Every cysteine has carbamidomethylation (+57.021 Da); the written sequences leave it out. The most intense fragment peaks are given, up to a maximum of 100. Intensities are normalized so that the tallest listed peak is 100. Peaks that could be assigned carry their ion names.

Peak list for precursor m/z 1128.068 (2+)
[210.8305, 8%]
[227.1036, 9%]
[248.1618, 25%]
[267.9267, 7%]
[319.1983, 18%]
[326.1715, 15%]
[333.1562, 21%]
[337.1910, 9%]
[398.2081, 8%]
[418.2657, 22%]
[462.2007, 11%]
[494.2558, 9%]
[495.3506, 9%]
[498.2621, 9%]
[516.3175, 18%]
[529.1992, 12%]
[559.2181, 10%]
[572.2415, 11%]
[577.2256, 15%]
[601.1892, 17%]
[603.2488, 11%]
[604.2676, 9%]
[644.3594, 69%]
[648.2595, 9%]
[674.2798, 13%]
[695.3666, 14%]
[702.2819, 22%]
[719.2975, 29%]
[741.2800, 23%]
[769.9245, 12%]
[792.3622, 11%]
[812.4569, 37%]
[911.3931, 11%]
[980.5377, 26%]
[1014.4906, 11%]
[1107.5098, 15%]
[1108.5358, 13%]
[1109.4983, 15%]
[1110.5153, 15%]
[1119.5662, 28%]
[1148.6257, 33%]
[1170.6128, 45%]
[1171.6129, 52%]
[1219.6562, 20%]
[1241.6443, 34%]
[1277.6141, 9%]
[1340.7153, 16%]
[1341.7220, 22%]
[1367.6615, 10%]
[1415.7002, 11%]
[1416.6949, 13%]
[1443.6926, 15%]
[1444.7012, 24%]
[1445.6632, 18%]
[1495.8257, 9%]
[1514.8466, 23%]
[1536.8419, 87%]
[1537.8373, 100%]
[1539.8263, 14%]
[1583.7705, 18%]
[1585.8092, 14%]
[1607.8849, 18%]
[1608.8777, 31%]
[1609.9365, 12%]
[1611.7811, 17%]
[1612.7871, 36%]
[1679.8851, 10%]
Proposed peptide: no confident match

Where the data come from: Protease for the digest: trypsin. Instrument: Orbitrap Exploris 240, HCD.